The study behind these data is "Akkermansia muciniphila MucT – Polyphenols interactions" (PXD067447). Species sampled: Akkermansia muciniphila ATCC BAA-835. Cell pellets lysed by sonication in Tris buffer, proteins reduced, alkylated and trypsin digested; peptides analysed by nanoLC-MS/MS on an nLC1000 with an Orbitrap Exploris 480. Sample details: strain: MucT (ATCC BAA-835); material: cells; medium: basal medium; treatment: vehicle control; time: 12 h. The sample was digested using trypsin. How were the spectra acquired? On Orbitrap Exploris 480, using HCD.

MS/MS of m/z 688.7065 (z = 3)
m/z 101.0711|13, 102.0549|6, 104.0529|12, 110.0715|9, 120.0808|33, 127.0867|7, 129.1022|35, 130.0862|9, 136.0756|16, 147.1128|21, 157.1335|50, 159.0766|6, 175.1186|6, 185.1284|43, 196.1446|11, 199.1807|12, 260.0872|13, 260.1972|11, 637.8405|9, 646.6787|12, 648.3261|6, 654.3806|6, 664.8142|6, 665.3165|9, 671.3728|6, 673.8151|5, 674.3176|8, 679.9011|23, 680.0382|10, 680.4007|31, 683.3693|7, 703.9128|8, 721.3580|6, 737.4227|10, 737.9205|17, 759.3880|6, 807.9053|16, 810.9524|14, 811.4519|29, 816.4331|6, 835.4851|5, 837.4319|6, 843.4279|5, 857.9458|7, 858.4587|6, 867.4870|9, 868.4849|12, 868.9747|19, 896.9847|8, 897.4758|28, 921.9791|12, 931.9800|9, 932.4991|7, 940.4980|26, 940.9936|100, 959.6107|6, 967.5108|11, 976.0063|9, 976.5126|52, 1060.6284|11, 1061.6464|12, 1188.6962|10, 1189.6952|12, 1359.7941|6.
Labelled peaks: 147.1128 = y1 +K, 260.1972 = y2 +L, 1060.6284 = y9, 1188.6962 = y10 +Q, 679.9011 = y12(2+) +GL, 737.4227 = y13(2+) +D, 810.9524 = y14(2+) +F, 896.9847 = y16(2+) +GD, 940.4980 = y17(2+) +S, 976.0063 = y18(2+) +A, 185.1284 = b2 +IA, 129.1022 = y1-H2O, 130.0862 = y1-NH3, 931.9800 = y17-NH3(2+), 967.5108 = y18-NH3(2+), 157.1335 = a2, 260.0872 = internal SGD, 101.0711 = imm(Q), 102.0549 = imm(E), 120.0808 = imm(F), 680.4007 = y12(2+) isotope, 737.9205 = y13(2+) isotope, 1189.6952 = y10 isotope
Top candidate: IASGDFDGLQTELRSTLLK - near certain, 99%
Formula: C90H150N24O31
Calculated monoisotopic mass: 2063.0899 Da
Bond coverage: 10 of 18
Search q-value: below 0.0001
Source protein: Tetratricopeptide TPR_2 repeat protein (Amuc_0025, B2UL83)
Protein's organism: Akkermansia muciniphila
Order not shown by the fragments: G4-D5, G8-L9, T11-L17